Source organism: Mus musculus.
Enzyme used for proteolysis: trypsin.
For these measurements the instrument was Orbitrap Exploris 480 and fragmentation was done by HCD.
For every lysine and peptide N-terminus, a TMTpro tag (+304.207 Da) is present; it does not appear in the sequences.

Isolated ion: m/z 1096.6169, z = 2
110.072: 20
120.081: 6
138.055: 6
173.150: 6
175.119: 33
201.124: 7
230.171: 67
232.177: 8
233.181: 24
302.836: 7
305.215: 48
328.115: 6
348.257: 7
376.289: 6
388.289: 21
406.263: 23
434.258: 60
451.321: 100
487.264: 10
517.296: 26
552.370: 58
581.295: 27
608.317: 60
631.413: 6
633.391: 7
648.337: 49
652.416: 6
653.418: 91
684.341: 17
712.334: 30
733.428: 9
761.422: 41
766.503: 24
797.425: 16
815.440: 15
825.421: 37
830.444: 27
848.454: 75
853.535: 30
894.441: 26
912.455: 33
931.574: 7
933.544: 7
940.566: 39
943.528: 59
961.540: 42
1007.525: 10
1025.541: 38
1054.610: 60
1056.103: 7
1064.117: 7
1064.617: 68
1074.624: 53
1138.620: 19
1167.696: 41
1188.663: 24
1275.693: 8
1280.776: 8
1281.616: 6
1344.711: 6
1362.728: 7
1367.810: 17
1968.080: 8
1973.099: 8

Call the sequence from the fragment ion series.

Neutral mass 2191.219 Da (precursor m/z 1096.6169, 2+).

Reading from the C-terminal end, the y series starts at water plus a proton (19.018):
y1 451.321: +432.303 = K(+304.21)
y2 552.370: +101.049 = T
y3 653.418: +101.048 = T
y4 766.503: +113.085 = L/I
y5 853.535: +87.032 = S
y6 940.566: +87.031 = S
y7 1054.610: +114.044 = N
y8 1167.696: +113.086 = L/I
y9 1280.776: +113.080 = L/I
y10 1367.810: +87.034 = S
Interval from the last y ion to the full peptide (MH+): 824.42 = a gap of unknown composition

b series, reading in from the N-terminus, initial value a proton (1.007):
b1 434.258: +433.251 = E with the terminal +304.21
b2 581.295: +147.037 = M(+15.99)
b3 712.334: +131.039 = M
b4 825.421: +113.087 = L/I
b5 912.455: +87.034 = S
b6 1025.541: +113.086 = L/I
b7 1138.620: +113.079 = L/I

Sequence matched: EM(+15.99)MLSIINSSITTK (theoretical mass 2191.209 Da). The mass differences alone cannot distinguish L from I.

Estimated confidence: 0.98
Fragment matches: 451.321 is y1 | 653.418 is y3 | 848.454 is b5-CH4SO | 1064.617 is precursor-CH4SO 2+ | 1054.610 is y7 | 434.258 is b1 | 552.370 is y2 | 1074.624 is b7-CH4SO | 648.337 is b3-CH4SO | 305.215 is intact tag | 961.540 is b6-CH4SO | 1167.696 is y8 | 761.422 is b4-CH4SO | 940.566 is y6 | 1025.541 is b6 | 825.421 is b4 | 912.455 is b5 | 853.535 is y5 | 712.334 is b3 | 581.295 is b2 | 894.441 is b5-H2O | 517.296 is b2-CH4SO | 766.503 is y4 | 1188.663 is b8-CH4SO | 406.263 is a1 | 1138.620 is b7 | 684.341 is a3 | 1367.810 is y10 | 797.425 is a4 | 1007.525 is b6-H2O | 1280.776 is y9 | 1275.693 is b9-CH4SO | 201.124 is int LS | 1362.728 is b10-CH4SO